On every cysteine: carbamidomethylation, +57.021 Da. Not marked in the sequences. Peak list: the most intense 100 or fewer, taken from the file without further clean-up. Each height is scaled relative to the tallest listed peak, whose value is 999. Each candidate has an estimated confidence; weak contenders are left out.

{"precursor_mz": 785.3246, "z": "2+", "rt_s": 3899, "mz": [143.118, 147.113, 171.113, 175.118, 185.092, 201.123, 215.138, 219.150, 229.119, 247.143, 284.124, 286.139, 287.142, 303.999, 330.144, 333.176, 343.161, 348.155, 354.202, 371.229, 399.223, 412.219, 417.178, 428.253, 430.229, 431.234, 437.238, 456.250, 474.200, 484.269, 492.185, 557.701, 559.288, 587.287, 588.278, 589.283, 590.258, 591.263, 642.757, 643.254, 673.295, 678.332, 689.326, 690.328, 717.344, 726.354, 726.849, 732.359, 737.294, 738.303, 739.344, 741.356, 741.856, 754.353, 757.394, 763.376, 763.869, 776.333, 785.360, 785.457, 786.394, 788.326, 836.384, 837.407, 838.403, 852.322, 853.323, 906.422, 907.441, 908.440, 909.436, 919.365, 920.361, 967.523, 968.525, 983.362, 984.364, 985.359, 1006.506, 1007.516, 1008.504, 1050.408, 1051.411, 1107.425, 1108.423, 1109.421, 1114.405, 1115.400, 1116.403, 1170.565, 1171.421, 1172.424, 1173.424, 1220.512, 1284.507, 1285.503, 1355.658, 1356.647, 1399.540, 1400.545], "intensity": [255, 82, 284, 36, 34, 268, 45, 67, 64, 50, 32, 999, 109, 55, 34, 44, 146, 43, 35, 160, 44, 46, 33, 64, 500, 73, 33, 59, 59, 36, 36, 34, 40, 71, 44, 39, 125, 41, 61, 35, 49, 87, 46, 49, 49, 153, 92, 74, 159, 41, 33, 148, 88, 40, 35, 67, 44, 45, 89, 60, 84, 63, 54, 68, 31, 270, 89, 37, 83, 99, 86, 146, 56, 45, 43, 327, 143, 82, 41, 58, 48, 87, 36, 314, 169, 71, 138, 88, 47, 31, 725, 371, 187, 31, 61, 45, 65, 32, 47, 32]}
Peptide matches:
1) GLDIGMMDM[+15.9949]CPGEK [0.99]
Modifications: oxidation on M9 | Calculated mass: 1568.6343 Da | Precursor error: +0.2 ppm | Bonds covered: 11 of 13 | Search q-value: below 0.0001 | Source protein: peptidylprolyl isomerase (FKBP7, F6RD06)
Fragment annotation:
143.118 → a2
147.113 → y1
171.113 → b2
201.123 → int LD-CO
229.119 → int LD
284.124 → int PGE
286.139 → b3
287.142 → b3 13C
333.176 → y3
371.229 → a4
399.223 → b4
412.219 → y4-H2O
417.178 → int DIGM
428.253 → a5
430.229 → y4
431.234 → y4 13C
456.250 → b5
492.185 → y8^2
557.701 → y9^2
559.288 → a6
587.287 → b6
590.258 → y5
591.263 → y5 13C
642.757 → y11^2
643.254 → y11^2 13C
673.295 → y6-CH4SO
737.294 → y6
738.303 → y6 13C
788.326 → y7-CH4SO
852.322 → y7
853.323 → y7 13C
919.365 → y8-CH4SO
920.361 → y8-CH4SO 13C
983.362 → y8
984.364 → y8 13C
985.359 → y8 13C2
1050.408 → y9-CH4SO
1051.411 → y9-CH4SO 13C
1107.425 → y10-CH4SO
1108.423 → y10-CH4SO 13C
1109.421 → y10-CH4SO 13C2
1114.405 → y9
1115.400 → y9 13C
1116.403 → y9 13C2
1171.421 → y10
1172.424 → y10 13C
1173.424 → y10 13C2
1220.512 → y11-CH4SO
1284.507 → y11
1285.503 → y11 13C
1399.540 → y12
1400.545 → y12 13C

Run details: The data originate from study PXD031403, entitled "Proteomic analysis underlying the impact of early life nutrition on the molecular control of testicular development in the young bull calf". The sample was obtained from Bos taurus. Experimental condition: material: testes parenchyma. Cleavage enzyme: trypsin. Fragmentation: HCD; instrument: Q Exactive.